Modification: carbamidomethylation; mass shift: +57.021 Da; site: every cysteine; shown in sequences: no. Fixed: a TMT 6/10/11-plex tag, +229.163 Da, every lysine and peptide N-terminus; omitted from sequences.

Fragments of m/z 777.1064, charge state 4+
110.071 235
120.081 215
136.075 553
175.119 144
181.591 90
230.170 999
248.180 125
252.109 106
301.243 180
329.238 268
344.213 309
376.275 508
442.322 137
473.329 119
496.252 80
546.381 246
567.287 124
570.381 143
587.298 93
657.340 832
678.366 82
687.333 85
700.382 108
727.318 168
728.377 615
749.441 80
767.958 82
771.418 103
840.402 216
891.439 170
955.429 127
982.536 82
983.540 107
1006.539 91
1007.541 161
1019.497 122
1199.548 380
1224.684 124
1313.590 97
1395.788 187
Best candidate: NPTDAYQLNYDMHNPFDICAASYR (confidence 0.99)
Bonds covered: 13 of 23
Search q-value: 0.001
Measured neutral mass: 3104.396 Da
Marked peaks: 175.119 y1, 496.252 y4, 567.287 y5, 727.318 y6, 840.402 y7, 955.429 y8, 1199.548 y10, 1313.590 y11, 344.213 b1, 657.340 b4, 728.377 b5, 891.439 b6, 1019.497 b7, 700.382 a5, 252.109 internal-HN, 110.071 imm. H, 120.081 imm. F, 136.075 imm. Y, 230.170 whole tag

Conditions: The sample under study is from Sus scrofa domesticus. Sample details: material: lung tissue; tmt mix: control and hydrogen sulfide inhalation lung samples; fraction: fraction 4. The digestion used trypsin. Instrument: Orbitrap Fusion Lumos; fragmentation: HCD.